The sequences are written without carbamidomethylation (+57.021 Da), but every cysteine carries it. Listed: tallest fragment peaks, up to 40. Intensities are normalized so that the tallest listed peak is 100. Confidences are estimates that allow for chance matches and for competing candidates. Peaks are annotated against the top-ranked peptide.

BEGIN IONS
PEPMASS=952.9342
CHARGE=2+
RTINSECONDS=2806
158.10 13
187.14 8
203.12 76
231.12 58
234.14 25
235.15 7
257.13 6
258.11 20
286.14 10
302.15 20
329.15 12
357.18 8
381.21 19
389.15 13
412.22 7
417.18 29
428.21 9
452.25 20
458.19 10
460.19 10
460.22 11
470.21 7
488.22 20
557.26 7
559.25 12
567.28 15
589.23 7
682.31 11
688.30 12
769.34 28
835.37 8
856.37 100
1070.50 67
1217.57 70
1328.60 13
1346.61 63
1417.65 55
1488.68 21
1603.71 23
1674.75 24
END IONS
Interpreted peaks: 234.14 (y(2)+ +SK), 381.21 (y(3)+ +F), 452.25 (y(4)+ +A), 567.28 (y(5)+ +D), 682.31 (y(6)+ +D), 769.34 (y(7)+ +S), 856.37 (y(8)+ +S), 1070.50 (y(9)+ +K(+86.04)), 1217.57 (y(10)+ +F), 1346.61 (y(11)+ +E), 1417.65 (y(12)+ +A), 1488.68 (y(13)+ +A), 1603.71 (y(14)+ +D), 1674.75 (y(15)+ +A), 231.12 (b(2)+ +MV), 302.15 (b(3)+ +A), 417.18 (b(4)+ +D), 488.22 (b(5)+ +A), 559.25 (b(6)+ +A), 688.30 (b(7)+ +E), 835.37 (b(8)+ +F), 1328.60 (y(11)-H2O+), 470.21 (b(5)-H2O+), 203.12 (a(2)+), 460.22 (a(5)+), 258.11 (internal ADA), 286.14 (internal VAD), 329.15 (internal ADAA), 357.18 (internal VADA), 235.15 (y(2)+ 13C)
Shortlist:
  MVADAAEFK(+86.04)SSDDAFSK (0.90)
Mods: hydroxyisobutyrylation on K9; Chemical formula: C82H125N19O31S; Error: +1.5 ppm; Explained intensity: 91%; Order taken from the database: M1-V2, S16-K17

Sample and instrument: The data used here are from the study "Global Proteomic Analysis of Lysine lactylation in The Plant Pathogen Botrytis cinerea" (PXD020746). Experimental condition: organism: Botrytis cinerea; strain: B05.10; material: mycelium; genotype: wild type; medium: YEPD; extract: anti-lactyllysine enriched tryptic peptides. Proteins were proteolysed with trypsin. Instrument: Q Exactive HF, HCD.